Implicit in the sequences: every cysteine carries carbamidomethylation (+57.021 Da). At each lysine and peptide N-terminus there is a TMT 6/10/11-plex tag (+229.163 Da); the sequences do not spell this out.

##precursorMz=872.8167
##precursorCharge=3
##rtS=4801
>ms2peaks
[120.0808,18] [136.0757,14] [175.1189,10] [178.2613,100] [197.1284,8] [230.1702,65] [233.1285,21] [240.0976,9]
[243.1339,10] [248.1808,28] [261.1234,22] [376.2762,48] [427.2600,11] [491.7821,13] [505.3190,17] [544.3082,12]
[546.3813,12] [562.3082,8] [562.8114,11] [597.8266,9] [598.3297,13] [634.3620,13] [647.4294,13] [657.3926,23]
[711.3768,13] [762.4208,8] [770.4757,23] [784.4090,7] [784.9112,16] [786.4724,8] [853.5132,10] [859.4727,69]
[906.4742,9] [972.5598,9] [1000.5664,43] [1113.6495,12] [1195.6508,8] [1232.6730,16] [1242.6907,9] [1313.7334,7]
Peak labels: 376.2762: y_1 +K, 505.3190: y_2 +E, 634.3620: y_3 +E, 762.4208: y_4 +Q, 859.4727: y_5 +P, 972.5598: y_6 +L, 1232.6730: y_8 +PY, 544.3082: b_2 +WQ, 657.3926: b_3 +L, 770.4757: b_4 +L, 1000.5664: b_6 +TE, 1113.6495: b_7 +L, 1242.6907: b_8 +E, 1313.7334: b_9 +A, 853.5132: b_5-H2O, 233.1285: internal-PY-CO, 243.1339: internal-EL, 261.1234: internal-PY, 136.0757: imm. Y, 230.1702: intact tag
Best candidate: WQLLTELEAAPYLPQEEK
Match confidence: 99%
Mods: only the fixed ones
Monoisotopic mass: 2615.4253 Da
Precursor error: +1.2 ppm
Intensity explained: 58%
Bonds covered: 14 of 17
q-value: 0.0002
Stretches of unproven order: W1-Q2, T5-E6, P11-Y12

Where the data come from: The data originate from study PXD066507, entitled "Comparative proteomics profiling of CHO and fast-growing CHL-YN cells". Sample source (organism): Cricetulus griseus. Sample conditions: tmt channels: CHO-K1-IgG cells, CHL-YN-IgG cells, lung tissue (triplicates); fraction: 12. The proteins were cleaved with trypsin. The mass spectrometer used was Orbitrap Fusion Lumos, with HCD as the fragmentation method.